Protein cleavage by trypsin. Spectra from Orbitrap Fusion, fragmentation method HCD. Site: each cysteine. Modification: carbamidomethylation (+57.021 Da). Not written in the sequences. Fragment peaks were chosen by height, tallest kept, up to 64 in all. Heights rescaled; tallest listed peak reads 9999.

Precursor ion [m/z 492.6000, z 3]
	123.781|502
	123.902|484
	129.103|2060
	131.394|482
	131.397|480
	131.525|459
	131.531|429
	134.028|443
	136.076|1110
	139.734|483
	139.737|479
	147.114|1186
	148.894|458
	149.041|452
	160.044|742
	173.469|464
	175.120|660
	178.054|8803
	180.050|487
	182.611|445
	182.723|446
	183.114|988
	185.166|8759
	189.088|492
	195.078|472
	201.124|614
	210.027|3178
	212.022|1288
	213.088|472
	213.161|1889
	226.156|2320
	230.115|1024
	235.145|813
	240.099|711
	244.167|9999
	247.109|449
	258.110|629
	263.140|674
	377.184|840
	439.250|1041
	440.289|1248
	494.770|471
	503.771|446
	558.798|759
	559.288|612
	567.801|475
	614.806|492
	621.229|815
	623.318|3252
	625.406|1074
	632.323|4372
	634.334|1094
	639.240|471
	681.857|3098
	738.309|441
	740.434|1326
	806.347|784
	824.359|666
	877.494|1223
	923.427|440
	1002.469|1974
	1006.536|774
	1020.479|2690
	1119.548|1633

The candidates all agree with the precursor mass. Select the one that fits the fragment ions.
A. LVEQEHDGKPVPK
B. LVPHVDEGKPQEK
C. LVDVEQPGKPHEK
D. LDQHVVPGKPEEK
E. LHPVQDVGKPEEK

Answer: A, LVEQEHDGKPVPK. The b and y ion matches total 13 for A, 4 for B, 4 for C, 2 for D and 2 for E.

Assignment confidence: 0.99
Fragment ions:
  147.114 y1+
  244.167 y2+
  440.289 y4+
  625.406 y6+
  740.434 y7+
  877.494 y8+
  439.250 y8++
  1006.536 y9+
  503.771 y9++
  567.801 y10++
  632.323 y11++
  681.857 y12++
  213.161 b2+
  129.103 y1-H2O+
  226.156 y2-H2O+
  494.770 y9-H2O++
  558.798 y10-H2O++
  559.288 y10-NH3++
  623.318 y11-H2O++
  185.166 a2+
  230.115 int. EQ-CO
  240.099 int. EQ-H2O
  258.110 int. EQ